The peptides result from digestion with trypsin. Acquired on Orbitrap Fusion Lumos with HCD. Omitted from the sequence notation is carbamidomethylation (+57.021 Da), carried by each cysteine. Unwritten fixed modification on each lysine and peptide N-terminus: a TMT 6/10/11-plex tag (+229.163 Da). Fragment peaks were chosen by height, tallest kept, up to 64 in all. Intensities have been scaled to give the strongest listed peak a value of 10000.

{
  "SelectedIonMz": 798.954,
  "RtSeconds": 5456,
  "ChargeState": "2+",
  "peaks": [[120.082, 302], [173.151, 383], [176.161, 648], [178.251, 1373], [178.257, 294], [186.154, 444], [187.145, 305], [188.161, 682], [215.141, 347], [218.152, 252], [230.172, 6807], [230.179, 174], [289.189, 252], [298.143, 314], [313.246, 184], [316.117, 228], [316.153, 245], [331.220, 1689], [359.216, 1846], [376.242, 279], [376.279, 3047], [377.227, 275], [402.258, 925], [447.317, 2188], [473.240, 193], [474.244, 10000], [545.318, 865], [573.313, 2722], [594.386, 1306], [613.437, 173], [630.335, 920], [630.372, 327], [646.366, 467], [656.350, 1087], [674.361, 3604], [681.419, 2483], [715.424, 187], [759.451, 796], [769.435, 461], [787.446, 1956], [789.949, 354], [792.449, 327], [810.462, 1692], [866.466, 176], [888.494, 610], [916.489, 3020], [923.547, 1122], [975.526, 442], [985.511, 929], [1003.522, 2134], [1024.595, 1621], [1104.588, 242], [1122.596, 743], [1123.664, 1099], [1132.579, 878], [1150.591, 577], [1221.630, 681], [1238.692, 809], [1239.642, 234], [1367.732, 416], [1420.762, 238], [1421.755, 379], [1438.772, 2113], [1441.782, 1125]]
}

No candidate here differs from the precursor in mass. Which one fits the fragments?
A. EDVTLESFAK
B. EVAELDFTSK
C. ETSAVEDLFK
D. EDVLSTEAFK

A. The counts of b and y ions that match are 18 for A, 4 for B, 4 for C and 10 for D.

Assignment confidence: 99%
Peak assignments: y1 (376.279), y2 (447.317), y3 (594.386), y4 (681.419), y5 (810.462), y6 (923.547), y7 (1024.595), y8 (1123.664), y9 (1238.692), b1 (359.216), b2 (474.244), b3 (573.313), b4 (674.361), b5 (787.446), b6 (916.489), b7 (1003.522), b8 (1150.591), b9 (1221.630), y5-H2O (792.449), b4-H2O (656.350), b5-H2O (769.435), b7-H2O (985.511), b8-H2O (1132.579), a1 (331.220), a3 (545.318), a4 (646.366), a5 (759.451), a6 (888.494), a7 (975.526), a8 (1122.596), p-H2O++ (789.949), int(TL-CO) (187.145), int(TL) (215.141), int(DVT-H2O) (298.143), int(DVT) (316.153), imm F (120.082), tag ion (230.172)